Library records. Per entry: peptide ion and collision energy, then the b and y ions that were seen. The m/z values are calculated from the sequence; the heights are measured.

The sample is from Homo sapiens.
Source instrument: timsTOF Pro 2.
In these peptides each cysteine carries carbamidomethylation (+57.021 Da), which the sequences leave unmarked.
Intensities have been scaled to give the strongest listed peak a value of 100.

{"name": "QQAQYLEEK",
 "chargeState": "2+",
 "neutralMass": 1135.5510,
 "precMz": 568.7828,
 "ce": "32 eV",
 "peak_mz": [276.155, 405.198, 518.282, 681.345, 809.404, 861.410, 880.441],
 "rel_int": [100, 100, 98, 67, 61, 17, 74],
 "ann": ["y2", "y3", "y4", "y5", "y6", "b7", "y7"]}

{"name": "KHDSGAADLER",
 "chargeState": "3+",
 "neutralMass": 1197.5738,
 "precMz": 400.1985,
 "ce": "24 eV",
 "peak_mz": [263.124, 266.161, 298.643, 302.158, 304.162, 334.162, 366.188, 391.675, 417.246, 467.217, 468.220, 525.242, 532.273, 535.747, 596.279, 603.310, 667.316, 674.347, 731.368, 782.343, 818.400, 895.427],
 "rel_int": [23, 21, 22, 20, 25, 39, 30, 22, 35, 15, 11, 15, 100, 19, 52, 67, 11, 7, 14, 18, 3, 16],
 "ann": ["b5^2+", "b2", "b6^2+", "y5^2+", "y2", "b7^2+", "y7^2+", "b8^2+", "y3", "y9^2+", "b4", "b5", "y4", "y10^2+", "b6", "y5", "b7", "y6", "y7", "b8", "y8", "b9"]}

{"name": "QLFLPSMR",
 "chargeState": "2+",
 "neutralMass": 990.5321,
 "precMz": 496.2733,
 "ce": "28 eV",
 "peak_mz": [242.150, 389.218, 393.191, 490.244, 502.302, 603.328, 750.397, 863.481],
 "rel_int": [8, 15, 8, 100, 18, 31, 39, 20],
 "ann": ["b2", "b3", "y3", "y4", "b4", "y5", "y6", "y7"]}

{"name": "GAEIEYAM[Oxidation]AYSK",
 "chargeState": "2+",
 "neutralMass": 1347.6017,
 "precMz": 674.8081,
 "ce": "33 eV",
 "peak_mz": [258.108, 371.193, 397.208, 468.245, 500.235, 615.281, 663.298, 686.318, 734.336, 849.381, 978.424, 1091.508, 1115.471, 1220.550],
 "rel_int": [89, 33, 21, 14, 53, 24, 12, 59, 26, 100, 91, 19, 6, 54],
 "ann": ["b3", "b4", "y3", "y4", "b5", "y5", "b6", "y6", "b7", "y7", "y8", "y9", "b10", "y10"]}

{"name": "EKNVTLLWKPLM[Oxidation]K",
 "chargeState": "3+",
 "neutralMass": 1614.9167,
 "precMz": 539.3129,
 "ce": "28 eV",
 "peak_mz": [372.188, 466.275, 522.817, 556.827, 572.304, 622.875, 679.897, 685.388, 735.413, 743.944, 931.543, 1044.627, 1112.646],
 "rel_int": [9, 45, 41, 41, 42, 32, 21, 91, 25, 100, 24, 24, 23],
 "ann": ["b3", "y7^2+", "y8^2+", "b9^2+", "b5", "y10^2+", "y11^2+", "b6", "b12^2+", "y12^2+", "y7", "y8", "b9"]}

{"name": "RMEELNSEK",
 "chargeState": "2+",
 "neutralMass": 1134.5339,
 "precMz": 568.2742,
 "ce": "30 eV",
 "peak_mz": [276.155, 363.187, 546.234, 659.318, 719.357, 773.361, 860.393, 979.440, 989.436],
 "rel_int": [67, 83, 100, 59, 27, 80, 70, 89, 53],
 "ann": ["y2", "y3", "b4", "b5", "y6", "b6", "b7", "y8", "b8"]}